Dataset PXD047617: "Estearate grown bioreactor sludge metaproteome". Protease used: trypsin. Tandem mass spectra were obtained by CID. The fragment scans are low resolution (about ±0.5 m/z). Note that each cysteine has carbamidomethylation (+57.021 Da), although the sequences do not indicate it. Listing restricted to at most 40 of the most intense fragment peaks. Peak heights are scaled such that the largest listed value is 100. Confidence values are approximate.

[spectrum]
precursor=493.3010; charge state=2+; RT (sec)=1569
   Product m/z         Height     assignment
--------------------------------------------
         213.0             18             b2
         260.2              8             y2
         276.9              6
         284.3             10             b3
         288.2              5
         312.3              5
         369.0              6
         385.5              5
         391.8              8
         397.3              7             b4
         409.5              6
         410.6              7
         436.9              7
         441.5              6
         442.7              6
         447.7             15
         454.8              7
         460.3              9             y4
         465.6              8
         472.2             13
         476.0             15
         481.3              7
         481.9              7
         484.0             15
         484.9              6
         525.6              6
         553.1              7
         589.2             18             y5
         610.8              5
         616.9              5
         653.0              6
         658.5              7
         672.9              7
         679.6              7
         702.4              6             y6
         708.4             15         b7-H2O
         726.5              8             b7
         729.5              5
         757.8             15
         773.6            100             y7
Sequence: IVAIEAEIK - 99%
Mods: none; Elemental formula: C45H80N10O14; Error: +1.9 ppm; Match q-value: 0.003; Precursor neutral mass: 984.587 Da; Stretches of unproven order: I1-V2, A6-E7, I8-K9